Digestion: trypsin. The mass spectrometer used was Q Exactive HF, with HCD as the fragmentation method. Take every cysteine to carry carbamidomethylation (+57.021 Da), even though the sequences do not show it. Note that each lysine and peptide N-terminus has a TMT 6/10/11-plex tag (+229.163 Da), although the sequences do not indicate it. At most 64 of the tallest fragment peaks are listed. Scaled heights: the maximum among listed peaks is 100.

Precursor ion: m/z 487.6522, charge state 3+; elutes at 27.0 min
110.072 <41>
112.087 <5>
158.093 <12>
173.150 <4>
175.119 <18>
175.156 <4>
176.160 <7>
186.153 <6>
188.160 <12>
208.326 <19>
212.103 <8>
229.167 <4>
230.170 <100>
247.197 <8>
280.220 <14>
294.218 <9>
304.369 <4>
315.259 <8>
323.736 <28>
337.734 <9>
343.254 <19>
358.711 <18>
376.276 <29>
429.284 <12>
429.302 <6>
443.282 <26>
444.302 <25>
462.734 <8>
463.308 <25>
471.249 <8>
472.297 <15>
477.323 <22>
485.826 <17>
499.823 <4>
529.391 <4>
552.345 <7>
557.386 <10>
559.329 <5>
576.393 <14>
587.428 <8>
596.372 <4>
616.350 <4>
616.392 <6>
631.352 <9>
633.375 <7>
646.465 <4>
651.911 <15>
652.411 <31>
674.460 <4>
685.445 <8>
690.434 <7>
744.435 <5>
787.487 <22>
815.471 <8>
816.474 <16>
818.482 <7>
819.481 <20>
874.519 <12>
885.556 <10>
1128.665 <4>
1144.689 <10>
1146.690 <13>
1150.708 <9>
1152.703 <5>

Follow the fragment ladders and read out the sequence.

With a charge of 3+, the precursor at m/z 487.6522 amounts to 1459.935 Da as a neutral molecule.

We read the y series from the C-terminus, starting from water plus a proton (19.018):
y1 376.276: +357.258 = K(+229.16)
y2 463.308: +87.032 = S
y3 576.393: +113.085 = L/I
y4 690.434: +114.041 = N
y5 787.487: +97.053 = P
y6 874.519: +87.032 = S
MH+ - last y ion: 586.42 = K(+229.16) with the terminal +229.16

b ladder (N-terminus first), start = proton (1.007):
b1 587.428: +586.421 = K(+229.16) with the terminal +229.16
b2 674.460: +87.032 = S
b4 885.556: +211.096 = a gap that could be N + P
Step from the last b ion to MH+ less water: 557.38 = a gap, not read here

Match: KSPNLSK, calculated mass 1459.933 Da. The mass differences alone cannot distinguish L from I.

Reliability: high
Fragment assignments: [(376.28, "y1"), (463.31, "y2"), (576.39, "y3"), (690.43, "y4"), (787.49, "y5"), (874.52, "y6"), (587.43, "b1"), (294.22, "b1++"), (674.46, "b2"), (337.73, "b2++"), (885.56, "b4"), (443.28, "b4++"), (499.82, "b5++"), (646.47, "a2"), (230.17, "whole tag")]